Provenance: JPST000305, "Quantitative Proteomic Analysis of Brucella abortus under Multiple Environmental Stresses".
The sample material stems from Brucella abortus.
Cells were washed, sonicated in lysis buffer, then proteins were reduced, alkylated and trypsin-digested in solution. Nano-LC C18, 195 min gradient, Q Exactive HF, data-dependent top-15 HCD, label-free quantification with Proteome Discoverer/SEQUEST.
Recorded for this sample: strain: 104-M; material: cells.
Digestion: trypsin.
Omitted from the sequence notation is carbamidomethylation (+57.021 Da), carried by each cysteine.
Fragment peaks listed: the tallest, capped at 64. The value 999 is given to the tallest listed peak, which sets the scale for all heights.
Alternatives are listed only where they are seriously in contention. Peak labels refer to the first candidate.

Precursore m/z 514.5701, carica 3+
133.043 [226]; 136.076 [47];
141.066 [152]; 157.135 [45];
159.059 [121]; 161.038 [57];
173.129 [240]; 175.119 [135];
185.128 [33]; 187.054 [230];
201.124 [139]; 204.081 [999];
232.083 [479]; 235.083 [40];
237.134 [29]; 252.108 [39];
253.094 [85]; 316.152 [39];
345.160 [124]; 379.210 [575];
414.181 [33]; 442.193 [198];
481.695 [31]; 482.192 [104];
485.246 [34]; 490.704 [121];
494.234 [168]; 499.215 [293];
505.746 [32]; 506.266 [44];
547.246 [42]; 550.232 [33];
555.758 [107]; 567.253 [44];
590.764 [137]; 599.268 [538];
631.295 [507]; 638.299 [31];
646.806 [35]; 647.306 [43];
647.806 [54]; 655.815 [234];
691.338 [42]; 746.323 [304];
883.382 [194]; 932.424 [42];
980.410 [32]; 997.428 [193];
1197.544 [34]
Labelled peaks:
mz,ion
175.12,y1 +R
379.21,y3 +FG
494.23,y4 +D
631.30,y5 +H
316.15,y5++
746.32,y6 +D
883.38,y7 +H
442.19,y7++
997.43,y8 +N
499.22,y8++
555.76,y9++ +I
1197.54,y10 +S
599.27,y10++
655.82,y11++ +L
691.34,y12++ +A
345.16,b3 +CAL
980.41,y8-NH3
490.70,y8-NH3++
547.25,y9-NH3++
590.76,y10-NH3++
646.81,y11-H2O++
647.31,y11-NH3++
414.18,b4-H2O
133.04,a1
204.08,a2
157.14,int AL-CO
173.13,int LS-CO
185.13,int AL
201.12,int LS
252.11,int NH
253.09,int HD
647.81,y11-NH3++ 13C
Leading candidate: CALSINHDHDFGR (prob. 0.99)
Calculated mass: 1540.6841 Da
Error: +2.8 ppm
Bonds covered: 11 of 12
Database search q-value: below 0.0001
Protein match: Oxidoreductase, Gfo/Idh/MocA family (BruAb1_0236, Q57FE1)
Residues: 237-249
Protein's organism: Brucella abortus
Measured neutral mass: 1540.688 Da